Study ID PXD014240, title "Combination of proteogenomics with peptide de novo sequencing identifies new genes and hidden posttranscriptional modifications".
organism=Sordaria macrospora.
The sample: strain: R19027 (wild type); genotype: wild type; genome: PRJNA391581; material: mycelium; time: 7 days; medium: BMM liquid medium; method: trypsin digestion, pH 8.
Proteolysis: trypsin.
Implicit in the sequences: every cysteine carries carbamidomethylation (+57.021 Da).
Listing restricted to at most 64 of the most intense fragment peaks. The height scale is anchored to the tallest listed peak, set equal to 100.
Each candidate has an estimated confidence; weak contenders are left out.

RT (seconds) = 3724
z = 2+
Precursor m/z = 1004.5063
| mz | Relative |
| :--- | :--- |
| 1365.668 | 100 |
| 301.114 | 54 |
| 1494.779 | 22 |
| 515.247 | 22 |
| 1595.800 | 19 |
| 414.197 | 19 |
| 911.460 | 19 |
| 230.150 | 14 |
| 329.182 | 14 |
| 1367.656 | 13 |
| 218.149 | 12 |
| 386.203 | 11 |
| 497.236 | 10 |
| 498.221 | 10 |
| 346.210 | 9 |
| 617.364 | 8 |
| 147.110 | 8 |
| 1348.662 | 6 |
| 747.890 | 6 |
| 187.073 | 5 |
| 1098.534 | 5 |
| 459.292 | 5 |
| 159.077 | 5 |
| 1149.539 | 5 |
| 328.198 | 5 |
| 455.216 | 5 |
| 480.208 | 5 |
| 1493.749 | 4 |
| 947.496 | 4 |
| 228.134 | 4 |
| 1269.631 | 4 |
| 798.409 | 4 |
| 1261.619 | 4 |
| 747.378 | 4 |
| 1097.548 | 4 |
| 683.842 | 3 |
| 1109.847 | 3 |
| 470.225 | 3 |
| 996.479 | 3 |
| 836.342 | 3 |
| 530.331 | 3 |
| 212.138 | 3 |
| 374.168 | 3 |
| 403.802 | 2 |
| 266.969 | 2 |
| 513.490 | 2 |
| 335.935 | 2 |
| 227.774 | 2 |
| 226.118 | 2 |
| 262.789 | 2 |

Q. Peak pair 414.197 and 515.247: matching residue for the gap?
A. The spacing of 101.050 matches threonine (T), whose residue mass is 101.048.

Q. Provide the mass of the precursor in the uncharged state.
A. Multiplying (m/z − 1.00728) by 2 gives a neutral mass of 2006.998 Da.

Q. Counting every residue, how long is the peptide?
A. Residue count: 18.

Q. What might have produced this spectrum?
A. DANLTKPELDYMSALQAK
Confidence: confident

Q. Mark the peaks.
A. 218.149: y2; 346.210: y3; 459.292: y4; 530.331: y5; 617.364: y6; 911.460: y8; 1365.668: y12; 1493.749: y13; 747.378: y13^2; 187.073: b2; 301.114: b3; 414.197: b4; 515.247: b5; 1097.548: b10; 328.198: y3-H2O; 329.182: y3-NH3; 1348.662: y12-NH3; 497.236: b5-H2O; 498.221: b5-NH3; 159.077: a2; 386.203: a4; 212.138: int. TK-H2O; 228.134: int. NL; 230.150: int. TK; 455.216: int. PELD

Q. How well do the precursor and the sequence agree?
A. The calculated m/z equals 1004.5064; accordingly, the error equals -0.1 ppm.

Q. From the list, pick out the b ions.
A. b2, b3, b4, b5 and b10.

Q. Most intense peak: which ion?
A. m/z: 1365.668 | Ion: y12 | Description: the last 12 residues (PELDYMSALQAK), charge 1+

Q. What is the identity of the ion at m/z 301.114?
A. For m/z 301.114, the assignment is b3: the first 3 residues (DAN), charge 1+.